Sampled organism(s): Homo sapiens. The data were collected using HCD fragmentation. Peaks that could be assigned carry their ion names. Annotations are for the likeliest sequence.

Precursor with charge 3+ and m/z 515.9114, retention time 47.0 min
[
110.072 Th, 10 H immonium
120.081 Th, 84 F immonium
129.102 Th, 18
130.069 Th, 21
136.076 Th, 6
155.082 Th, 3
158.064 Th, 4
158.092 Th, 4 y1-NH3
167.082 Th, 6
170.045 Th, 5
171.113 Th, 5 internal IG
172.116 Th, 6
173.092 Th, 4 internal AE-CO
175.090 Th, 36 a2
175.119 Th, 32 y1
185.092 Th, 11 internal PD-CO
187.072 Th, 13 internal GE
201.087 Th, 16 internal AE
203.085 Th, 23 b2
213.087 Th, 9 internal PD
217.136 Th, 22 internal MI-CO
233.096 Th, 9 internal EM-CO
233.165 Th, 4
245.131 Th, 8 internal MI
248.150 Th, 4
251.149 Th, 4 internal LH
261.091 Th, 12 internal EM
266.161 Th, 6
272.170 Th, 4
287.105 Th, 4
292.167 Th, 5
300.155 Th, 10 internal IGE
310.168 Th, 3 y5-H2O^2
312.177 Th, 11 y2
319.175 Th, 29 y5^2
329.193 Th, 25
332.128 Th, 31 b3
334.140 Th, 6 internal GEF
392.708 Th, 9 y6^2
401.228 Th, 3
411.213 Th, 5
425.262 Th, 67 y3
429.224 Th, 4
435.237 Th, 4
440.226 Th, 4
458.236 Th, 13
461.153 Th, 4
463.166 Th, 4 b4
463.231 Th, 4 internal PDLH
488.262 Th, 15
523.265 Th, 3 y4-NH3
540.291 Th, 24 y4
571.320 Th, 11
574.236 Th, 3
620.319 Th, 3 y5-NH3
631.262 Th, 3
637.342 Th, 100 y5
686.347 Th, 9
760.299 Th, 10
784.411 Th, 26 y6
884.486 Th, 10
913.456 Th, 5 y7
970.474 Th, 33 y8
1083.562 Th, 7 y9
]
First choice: MAEMIGEFPDLHR (confidence 0.99)
Elemental formula: C67H104N18O20S2 | Theoretical neutral mass: 1544.7116 Da | Error: +0.5 ppm | Intensity explained: 76% | Bonds covered: 11 of 12 | Source protein: TraB domain-containing protein (TRABD, Q9H4I3) | Location: 241-253 | Organism: Homo sapiens | Order taken from the database: M1-A2